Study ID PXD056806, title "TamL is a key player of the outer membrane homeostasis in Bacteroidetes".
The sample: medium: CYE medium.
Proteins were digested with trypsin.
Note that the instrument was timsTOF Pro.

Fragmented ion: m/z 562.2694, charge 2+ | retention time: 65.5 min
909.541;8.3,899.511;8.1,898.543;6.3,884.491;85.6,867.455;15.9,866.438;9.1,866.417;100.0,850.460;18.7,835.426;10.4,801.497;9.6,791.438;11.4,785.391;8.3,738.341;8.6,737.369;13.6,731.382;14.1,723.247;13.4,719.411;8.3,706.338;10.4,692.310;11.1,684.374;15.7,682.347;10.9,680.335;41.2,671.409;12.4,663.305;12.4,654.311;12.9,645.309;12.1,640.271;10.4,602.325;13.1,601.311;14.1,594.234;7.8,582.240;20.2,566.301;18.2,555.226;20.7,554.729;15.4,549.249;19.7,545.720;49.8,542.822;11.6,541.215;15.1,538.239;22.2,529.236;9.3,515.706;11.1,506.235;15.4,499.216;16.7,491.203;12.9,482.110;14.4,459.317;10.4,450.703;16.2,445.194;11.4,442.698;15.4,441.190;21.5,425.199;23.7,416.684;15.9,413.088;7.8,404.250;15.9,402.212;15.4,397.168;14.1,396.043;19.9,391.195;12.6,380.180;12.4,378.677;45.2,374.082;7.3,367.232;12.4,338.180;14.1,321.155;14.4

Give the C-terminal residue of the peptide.
Arginine [R].

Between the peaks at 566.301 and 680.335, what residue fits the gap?
A difference of 114.034 is observed; it matches asparagine (N), residue mass 114.043.

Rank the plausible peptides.
AWWNEVYR
Confidence: near certain

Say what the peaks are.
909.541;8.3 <?>,899.511;8.1 <?>,898.543;6.3 <?>,884.491;85.6 <?>,867.455;15.9 <?>,866.438;9.1 <?>,866.417;100.0 <y6>,850.460;18.7 <?>,835.426;10.4 <?>,801.497;9.6 <?>,791.438;11.4 <?>,785.391;8.3 <?>,738.341;8.6 <?>,737.369;13.6 <?>,731.382;14.1 <?>,723.247;13.4 <?>,719.411;8.3 <?>,706.338;10.4 <?>,692.310;11.1 <?>,684.374;15.7 <?>,682.347;10.9 <?>,680.335;41.2 <y5>,671.409;12.4 <?>,663.305;12.4 <y5-NH3>,654.311;12.9 <?>,645.309;12.1 <?>,640.271;10.4 <?>,602.325;13.1 <?>,601.311;14.1 <?>,594.234;7.8 <?>,582.240;20.2 <?>,566.301;18.2 <y4>,555.226;20.7 <?>,554.729;15.4 <?>,549.249;19.7 <?>,545.720;49.8 <?>,542.822;11.6 <?>,541.215;15.1 <b4-NH3>,538.239;22.2 <?>,529.236;9.3 <?>,515.706;11.1 <?>,506.235;15.4 <?>,499.216;16.7 <?>,491.203;12.9 <?>,482.110;14.4 <?>,459.317;10.4 <?>,450.703;16.2 <?>,445.194;11.4 <?>,442.698;15.4 <?>,441.190;21.5 <?>,425.199;23.7 <y6-NH3(2+)>,416.684;15.9 <?>,413.088;7.8 <?>,404.250;15.9 <?>,402.212;15.4 <?>,397.168;14.1 <?>,396.043;19.9 <?>,391.195;12.6 <?>,380.180;12.4 <?>,378.677;45.2 <?>,374.082;7.3 <?>,367.232;12.4 <?>,338.180;14.1 <y2>,321.155;14.4 <y2-NH3>

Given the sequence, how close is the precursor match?
Since the calculated m/z is 562.2696, the error works out to -0.4 ppm.

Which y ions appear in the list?
y2, y4, y5 and y6.